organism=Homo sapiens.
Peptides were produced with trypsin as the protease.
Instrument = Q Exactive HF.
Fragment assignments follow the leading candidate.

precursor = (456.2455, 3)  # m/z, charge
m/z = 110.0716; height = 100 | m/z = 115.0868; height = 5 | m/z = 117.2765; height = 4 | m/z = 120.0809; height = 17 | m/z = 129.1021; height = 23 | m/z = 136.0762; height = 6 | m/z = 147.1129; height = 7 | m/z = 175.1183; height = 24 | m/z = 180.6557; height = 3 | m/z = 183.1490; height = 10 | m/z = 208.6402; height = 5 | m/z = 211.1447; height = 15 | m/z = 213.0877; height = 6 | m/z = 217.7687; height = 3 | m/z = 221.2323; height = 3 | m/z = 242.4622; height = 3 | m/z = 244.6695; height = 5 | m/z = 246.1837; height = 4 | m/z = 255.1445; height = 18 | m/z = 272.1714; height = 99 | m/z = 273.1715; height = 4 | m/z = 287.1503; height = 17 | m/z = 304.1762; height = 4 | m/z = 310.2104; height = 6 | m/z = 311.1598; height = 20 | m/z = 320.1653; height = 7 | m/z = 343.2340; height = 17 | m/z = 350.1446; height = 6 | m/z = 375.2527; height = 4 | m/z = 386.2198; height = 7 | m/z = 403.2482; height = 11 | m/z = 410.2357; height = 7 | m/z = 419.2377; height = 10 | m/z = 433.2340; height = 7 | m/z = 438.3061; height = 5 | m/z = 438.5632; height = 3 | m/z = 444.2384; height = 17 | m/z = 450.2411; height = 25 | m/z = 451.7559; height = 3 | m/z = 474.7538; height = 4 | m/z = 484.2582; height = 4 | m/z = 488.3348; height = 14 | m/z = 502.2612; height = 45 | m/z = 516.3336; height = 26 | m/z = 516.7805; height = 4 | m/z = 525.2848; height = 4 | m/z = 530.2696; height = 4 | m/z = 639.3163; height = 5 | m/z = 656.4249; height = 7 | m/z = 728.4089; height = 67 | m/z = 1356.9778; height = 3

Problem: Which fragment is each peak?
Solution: 110.0716 [immonium H] | 120.0809 [immonium F] | 175.1183 [y1] | 183.1490 [internal LP-CO] | 211.1447 [internal LP] | 213.0877 [internal PD] | 255.1445 [y2-NH3] | 272.1714 [y2] | 287.1503 [b2-NH3] | 304.1762 [b2] | 310.2104 [internal VLP] | 311.1598 [y5-H2O++] | 320.1653 [y5++] | 350.1446 [internal PDH] | 375.2527 [a3] | 386.2198 [b3-NH3] | 403.2482 [b3] | 433.2340 [b7++] | 450.2411 [precursor-H2O+++] | 474.7538 [b8-H2O++] | 484.2582 [y4-H2O] | 488.3348 [a4] | 502.2612 [y4] | 516.3336 [b4] | 639.3163 [y5] | 728.4089 [b6]

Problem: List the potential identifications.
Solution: FRVLPDHTEPR 99%

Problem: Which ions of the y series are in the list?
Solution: y1, y2, y4 and y5.

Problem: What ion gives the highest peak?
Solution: For m/z 110.0716, the assignment is immonium H: the immonium ion of histidine.

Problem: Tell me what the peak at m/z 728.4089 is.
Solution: You are looking at b6 at m/z 728.4089, which corresponds to the first 6 residues (FRVLPD), charge 1+.

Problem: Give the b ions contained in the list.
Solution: b2, b3, b4, b6 and b7.